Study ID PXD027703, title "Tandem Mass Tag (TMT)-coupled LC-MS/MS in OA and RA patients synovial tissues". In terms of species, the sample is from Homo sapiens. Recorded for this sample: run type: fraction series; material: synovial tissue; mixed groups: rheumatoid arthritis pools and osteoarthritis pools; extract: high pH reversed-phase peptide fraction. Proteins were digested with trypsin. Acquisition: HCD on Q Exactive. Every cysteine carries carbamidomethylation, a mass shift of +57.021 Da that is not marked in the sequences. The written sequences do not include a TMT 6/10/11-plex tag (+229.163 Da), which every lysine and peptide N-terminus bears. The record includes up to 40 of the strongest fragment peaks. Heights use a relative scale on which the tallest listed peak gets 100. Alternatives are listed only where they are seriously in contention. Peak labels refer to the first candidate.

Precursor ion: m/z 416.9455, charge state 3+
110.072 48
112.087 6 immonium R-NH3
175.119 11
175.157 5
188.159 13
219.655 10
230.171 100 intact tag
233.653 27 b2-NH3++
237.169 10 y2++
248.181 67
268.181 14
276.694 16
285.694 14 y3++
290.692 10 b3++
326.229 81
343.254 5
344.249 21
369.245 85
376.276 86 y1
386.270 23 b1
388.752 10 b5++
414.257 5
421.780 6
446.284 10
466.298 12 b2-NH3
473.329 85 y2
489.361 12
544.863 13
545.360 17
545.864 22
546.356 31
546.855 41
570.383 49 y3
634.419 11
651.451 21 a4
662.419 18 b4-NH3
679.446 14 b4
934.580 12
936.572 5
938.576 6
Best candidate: RPPVPPK - 99%
Modified residues: only the fixed ones; Elemental formula: C53[13C]8H103N13[15N]2O12; Precursor error: +2.2 ppm; Matched intensity: 46%; Backbone bonds with an ion: 5 of 6; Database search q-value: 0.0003; From protein: Amyloid beta A4 precursor protein-binding family B member 1-interacting protein (APBB1IP, Q7Z5R6); Protein positions: 626-632